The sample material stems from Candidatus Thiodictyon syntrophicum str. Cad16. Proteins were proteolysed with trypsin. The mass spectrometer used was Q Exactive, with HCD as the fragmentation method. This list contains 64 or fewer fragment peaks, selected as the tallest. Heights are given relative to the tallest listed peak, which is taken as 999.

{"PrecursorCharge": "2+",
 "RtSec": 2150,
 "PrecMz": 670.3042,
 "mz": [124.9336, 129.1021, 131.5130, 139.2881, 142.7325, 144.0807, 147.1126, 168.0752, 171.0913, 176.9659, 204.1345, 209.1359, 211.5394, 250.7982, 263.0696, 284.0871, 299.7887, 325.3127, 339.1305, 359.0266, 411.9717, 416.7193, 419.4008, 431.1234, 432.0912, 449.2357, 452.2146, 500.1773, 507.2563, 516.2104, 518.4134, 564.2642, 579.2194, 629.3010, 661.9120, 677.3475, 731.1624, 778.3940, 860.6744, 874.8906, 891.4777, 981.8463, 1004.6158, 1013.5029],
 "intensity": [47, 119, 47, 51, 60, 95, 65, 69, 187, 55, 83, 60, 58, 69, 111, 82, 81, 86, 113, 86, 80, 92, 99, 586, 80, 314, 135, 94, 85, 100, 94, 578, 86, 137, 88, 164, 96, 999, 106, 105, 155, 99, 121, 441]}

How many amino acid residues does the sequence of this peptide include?
Residues: 13.

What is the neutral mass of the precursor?
1338.594 Da, the result of (m/z minus 1.00728) times 2.

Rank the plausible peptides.
* EGDM(+15.99)ITLDGTSGK | 99%

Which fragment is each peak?
778.3940 [y8] | 431.1234 [b4-H2O] | 564.2642 [y6] | 449.2357 [y5] | 677.3475 [y7] | 891.4777 [y9] | 129.1021 [y1-H2O] | 263.0696 [internal-DM(+15.99)] | 204.1345 [y2] | 284.0871 [b3-H2O] | 147.1126 [y1]

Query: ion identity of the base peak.
The peak at m/z 778.3940 comes from y8, that is, the last 8 residues (TLDGTSGK), charge 1+.

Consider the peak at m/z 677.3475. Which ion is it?
m/z 677.3475 = y7; the last 7 residues (LDGTSGK), charge 1+.